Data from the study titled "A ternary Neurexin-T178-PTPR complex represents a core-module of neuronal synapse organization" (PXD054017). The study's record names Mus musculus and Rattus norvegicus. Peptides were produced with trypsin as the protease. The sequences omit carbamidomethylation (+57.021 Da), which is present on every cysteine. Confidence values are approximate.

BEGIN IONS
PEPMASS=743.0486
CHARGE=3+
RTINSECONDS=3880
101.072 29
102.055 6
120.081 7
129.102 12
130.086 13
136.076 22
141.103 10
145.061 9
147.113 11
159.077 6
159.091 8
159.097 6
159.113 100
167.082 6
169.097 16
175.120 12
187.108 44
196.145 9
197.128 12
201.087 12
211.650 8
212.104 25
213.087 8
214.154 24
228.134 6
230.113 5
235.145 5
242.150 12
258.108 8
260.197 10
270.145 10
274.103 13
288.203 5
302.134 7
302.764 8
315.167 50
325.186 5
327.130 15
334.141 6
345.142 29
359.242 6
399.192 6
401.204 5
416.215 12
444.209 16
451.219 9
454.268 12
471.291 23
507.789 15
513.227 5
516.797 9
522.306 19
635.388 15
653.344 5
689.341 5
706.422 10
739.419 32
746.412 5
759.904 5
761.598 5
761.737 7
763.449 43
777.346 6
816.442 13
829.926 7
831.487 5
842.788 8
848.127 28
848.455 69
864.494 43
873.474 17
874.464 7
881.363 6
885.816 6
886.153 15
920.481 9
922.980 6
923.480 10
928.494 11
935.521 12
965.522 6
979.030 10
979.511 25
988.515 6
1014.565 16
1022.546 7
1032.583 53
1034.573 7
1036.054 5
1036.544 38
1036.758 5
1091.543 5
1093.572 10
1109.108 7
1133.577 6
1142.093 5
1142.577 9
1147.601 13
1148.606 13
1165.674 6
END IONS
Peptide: SGEAVSTYVSVDPATGAIYALR (high)
Molecular formula: C98H155N25O34 | Calculated mass: 2226.1168 Da | Precursor mass error: +3.2 ppm | Matched intensity: 36% | Backbone bonds with an ion: 15 of 21 | Stretches of unproven order: S1-G2, S6-V11
Fragment assignments: 175.12 y(1); 288.20 y(2); 359.24 y(3); 522.31 y(4); 635.39 y(5); 706.42 y(6); 763.45 y(7); 864.49 y(8); 935.52 y(9); 1032.58 y(10); 516.80 y(10)²⁺; 1147.60 y(11); 145.06 b(2); 274.10 b(3); 345.14 b(4); 444.21 b(5); 746.41 y(7)-NH3; 1014.57 y(10)-H2O; 507.79 y(10)-H2O²⁺; 327.13 b(4)-H2O; 513.23 b(6)-H2O; 777.35 b(8)-H2O; 416.22 a(5); 212.10 int(ATG-H2O); 230.11 int(ATG); 242.15 int(GAI); 258.11 int(GEA); 270.15 int(PAT); 302.13 int(SVD); 401.20 int(VSVD); 451.22 int(VSTY); 102.06 imm(E); 136.08 imm(Y); 1148.61 y(11) 13C